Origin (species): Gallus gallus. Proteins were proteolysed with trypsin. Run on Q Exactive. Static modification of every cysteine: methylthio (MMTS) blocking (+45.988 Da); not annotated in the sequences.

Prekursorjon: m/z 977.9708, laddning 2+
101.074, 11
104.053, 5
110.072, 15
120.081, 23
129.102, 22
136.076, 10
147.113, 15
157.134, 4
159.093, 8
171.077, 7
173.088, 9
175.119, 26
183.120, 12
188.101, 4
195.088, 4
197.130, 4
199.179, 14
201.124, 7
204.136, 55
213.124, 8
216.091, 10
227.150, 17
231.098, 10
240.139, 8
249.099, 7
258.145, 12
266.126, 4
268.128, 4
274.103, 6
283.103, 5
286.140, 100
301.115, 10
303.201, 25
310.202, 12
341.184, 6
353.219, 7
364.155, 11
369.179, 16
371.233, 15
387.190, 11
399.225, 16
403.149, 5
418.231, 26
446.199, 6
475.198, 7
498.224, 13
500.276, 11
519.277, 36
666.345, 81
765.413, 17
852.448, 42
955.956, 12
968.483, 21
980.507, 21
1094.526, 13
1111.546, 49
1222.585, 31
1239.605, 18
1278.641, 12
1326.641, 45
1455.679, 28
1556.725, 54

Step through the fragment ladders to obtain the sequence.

Precursor m/z 977.9708 at 2+ works out to 1953.927 Da neutral mass.

The y series goes from the C-terminus, and its starting value is water plus a proton (19.018):
y1 147.113: +128.095 = K
y2 204.136: +57.023 = G
y3 303.201: +99.065 = V
y4 418.231: +115.030 = D
y5 519.277: +101.046 = T
y6 666.345: +147.068 = F
y7 765.413: +99.068 = V
y8 852.448: +87.035 = S
y9 980.507: +128.059 = Q
y10 1111.546: +131.039 = M
y11 1239.605: +128.059 = Q
y12 1326.641: +87.036 = S
y13 1455.679: +129.038 = E
y14 1556.725: +101.046 = T
Whole peptide (MH+) minus the last y ion: 398.21 = a gap, not read here

The b ladder begins at 1.007 (a proton) and is read from the N-terminus:
b? 286.140: +285.133 = a gap consistent with E + R, or V + W
b? 399.225: +113.085 = L/I
b? 500.276: +101.051 = T

Together the steps give [gap 285.133]LTESQMQSVFTDVGK, with each open stretch written as its mass. L is written for L/I.

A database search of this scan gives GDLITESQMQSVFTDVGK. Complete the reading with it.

GDL weighs 285.132, for the gap of 285.133.
Its calculated mass is 1953.935 Da, and the precursor gives 1953.927.

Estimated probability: 0.99
Fragment assignments:
104.053  M immonium
120.081  F immonium
129.102  y1-H2O
147.113  y1
204.136  y2
231.098  int. TE
258.145  a3
268.128  b3-H2O
286.140  b3
303.201  y3
399.225  b4
418.231  y4
475.198  int. SQMQ
500.276  b5
519.277  y5
666.345  y6
765.413  y7
852.448  y8
980.507  y9
1094.526  y10-NH3
1111.546  y10
1222.585  y11-NH3
1239.605  y11
1326.641  y12
1455.679  y13
1556.725  y14